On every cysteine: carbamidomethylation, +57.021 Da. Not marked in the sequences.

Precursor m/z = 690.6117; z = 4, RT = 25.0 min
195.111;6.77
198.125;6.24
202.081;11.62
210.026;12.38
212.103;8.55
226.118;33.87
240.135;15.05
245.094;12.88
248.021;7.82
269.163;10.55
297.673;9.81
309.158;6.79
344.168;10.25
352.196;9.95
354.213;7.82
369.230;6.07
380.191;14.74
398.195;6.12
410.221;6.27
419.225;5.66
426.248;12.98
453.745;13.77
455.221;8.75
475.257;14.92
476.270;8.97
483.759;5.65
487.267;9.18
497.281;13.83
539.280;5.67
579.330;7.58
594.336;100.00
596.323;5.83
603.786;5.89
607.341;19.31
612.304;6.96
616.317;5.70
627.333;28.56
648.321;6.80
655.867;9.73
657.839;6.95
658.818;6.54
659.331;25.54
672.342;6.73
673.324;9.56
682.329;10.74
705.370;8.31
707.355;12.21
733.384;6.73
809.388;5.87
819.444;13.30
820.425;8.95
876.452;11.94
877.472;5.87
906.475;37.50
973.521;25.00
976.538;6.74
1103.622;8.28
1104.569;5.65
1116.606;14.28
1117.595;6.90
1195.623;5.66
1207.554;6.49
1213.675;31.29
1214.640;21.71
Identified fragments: 212.103: b3-H2O, 226.118: internal PAG, 240.135: internal APA, 297.673: y6++, 309.158: b4-H2O, 352.196: y3-NH3, 354.213: internal KPQ, 369.230: y3, 380.191: b5-H2O, 398.195: b5, 410.221: y8++, 426.248: y4, 455.221: internal PAASQ, 487.267: y10++, 497.281: y5, 579.330: internal PAGKPQ, 594.336: y6, 672.342: y14++, 705.370: y7-NH3, 819.444: y8, 876.452: y9, 973.521: y10, 1116.606: b13-H2O, 1117.595: b13-NH3
Interpretation: GTAPAASQPAGKPQPGPTTAPGPQPAGPPR (fairly confident)
Theoretical neutral mass: 2758.4151 Da | Precursor mass error: +0.9 ppm | Intensity explained: 45% | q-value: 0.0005 | Source protein: Protein bassoon (Bsn, O88737) | Position in protein: 3824-3853 | Organism: Mus musculus | Neutral mass: 2758.418 Da

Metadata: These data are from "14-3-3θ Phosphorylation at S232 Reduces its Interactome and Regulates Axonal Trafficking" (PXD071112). The sample analysed here came from Mus musculus. Sample details: material: cerebral cortex; genotype: 14-3-3θ S232A knock-in; sex: male; time: 3 months of age; extract: anti-14-3-3θ immunoprecipitation. Digested with trypsin. Acquisition details: instrument LTQ Orbitrap Velos, fragmentation HCD.